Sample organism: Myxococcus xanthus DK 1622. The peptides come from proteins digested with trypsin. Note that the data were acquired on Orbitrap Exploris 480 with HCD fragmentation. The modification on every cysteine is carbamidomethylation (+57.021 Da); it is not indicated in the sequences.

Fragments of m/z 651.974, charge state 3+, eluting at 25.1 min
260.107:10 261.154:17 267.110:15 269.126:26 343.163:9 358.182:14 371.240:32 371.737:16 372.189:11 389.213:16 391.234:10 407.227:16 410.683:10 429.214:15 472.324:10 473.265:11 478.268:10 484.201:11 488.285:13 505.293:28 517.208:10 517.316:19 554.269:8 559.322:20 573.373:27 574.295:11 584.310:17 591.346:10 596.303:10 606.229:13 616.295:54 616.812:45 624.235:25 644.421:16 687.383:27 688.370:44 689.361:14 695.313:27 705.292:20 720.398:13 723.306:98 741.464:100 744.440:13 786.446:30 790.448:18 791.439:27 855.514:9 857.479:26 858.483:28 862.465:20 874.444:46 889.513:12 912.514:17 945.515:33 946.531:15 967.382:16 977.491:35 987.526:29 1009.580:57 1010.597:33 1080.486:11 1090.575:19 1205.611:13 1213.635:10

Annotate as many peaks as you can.
261.15 y2, 267.11 b2, 358.18 int PM[Oxidation]I, 372.19 y3-NH3, 389.21 y3, 410.68 b9++, 429.21 y7-NH3++, 484.20 b10++, 488.29 y4, 559.32 y5, 606.23 b7-H2O, 624.24 b7, 688.37 y6, 695.31 a8, 705.29 b8-H2O, 723.31 b8, 874.44 y7, 967.38 b10, 987.53 y8, 1080.49 b11

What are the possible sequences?
1. EHGEGGGVPM[Oxidation]IWEAVQNK [very high]

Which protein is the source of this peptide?
Aspartate--tRNA(Asp/Asn) ligase (aspS, Q1D3C3), residues 312 to 329.